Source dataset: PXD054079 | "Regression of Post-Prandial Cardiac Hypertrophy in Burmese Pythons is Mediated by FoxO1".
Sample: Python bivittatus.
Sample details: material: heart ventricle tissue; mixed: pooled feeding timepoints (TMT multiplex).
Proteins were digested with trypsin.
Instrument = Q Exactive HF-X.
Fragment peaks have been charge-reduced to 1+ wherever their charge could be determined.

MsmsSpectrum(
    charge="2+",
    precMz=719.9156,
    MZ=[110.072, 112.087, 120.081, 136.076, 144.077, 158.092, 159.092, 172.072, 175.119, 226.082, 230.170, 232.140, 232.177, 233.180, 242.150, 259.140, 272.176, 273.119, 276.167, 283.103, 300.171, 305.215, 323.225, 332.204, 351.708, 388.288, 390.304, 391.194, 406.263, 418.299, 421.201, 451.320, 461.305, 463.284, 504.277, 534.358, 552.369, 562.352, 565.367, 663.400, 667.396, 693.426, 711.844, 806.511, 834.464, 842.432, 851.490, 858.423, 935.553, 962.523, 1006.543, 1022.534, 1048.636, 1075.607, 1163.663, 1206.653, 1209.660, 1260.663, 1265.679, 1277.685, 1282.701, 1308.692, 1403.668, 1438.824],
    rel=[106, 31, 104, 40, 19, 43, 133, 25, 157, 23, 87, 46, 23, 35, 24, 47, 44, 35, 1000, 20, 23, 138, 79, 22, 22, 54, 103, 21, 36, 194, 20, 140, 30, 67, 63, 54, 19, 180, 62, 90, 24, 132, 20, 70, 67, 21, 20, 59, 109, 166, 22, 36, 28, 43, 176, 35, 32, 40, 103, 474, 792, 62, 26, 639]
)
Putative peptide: (+304.21)-IFQLELDTR [very high, 99%]
Precursor error: +1.0 ppm | Backbone bonds with an ion: 8 of 8 | Neutral mass: 1437.817 Da
Fragment matches: y2+ (276.167), parent+ (1438.824), b1+ (418.299), b7+ (1163.663), y1+ (175.119), cleaved tag (305.215), b3+ (693.426), b5+ (935.553), imm(F) (120.081), a1+ (390.304), b4+ (806.511), y4+ (504.277), b2+ (565.367), y2-NH3+ (259.140), y1-NH3+ (158.092), imm(R-NH3) (112.087), b6+ (1048.636), y3+ (391.194)